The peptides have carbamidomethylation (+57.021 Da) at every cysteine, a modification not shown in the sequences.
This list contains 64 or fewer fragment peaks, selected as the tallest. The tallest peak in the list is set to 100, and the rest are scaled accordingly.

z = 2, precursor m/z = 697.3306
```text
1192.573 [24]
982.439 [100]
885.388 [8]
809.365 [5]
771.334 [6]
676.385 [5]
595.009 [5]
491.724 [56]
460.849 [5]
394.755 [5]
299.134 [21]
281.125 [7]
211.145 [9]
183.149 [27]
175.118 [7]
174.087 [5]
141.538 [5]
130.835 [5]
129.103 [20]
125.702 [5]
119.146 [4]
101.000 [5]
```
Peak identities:
y1 175.118
y6 771.334
y7 885.388
y8 982.439
y8²⁺ 491.724
y10 1192.573
b3 299.134
b3-H2O 281.125
a2 174.087
int(PL-CO) 183.149
int(PL) 211.145
Call: NSPLPNCTYATR (confident)
Modifications: only the fixed ones
From protein: Tight junction-associated protein 1 (TJAP1, Q5JTD0)
Protein's organism: Homo sapiens

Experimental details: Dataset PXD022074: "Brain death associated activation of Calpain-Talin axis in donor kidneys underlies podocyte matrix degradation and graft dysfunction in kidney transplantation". The specimen is from Homo sapiens. Recorded for this sample: run type: fraction series; material: kidney cortex biopsy, pooled; fraction: gel slice 10. Proteolysis: trypsin. Run on Q Exactive HF.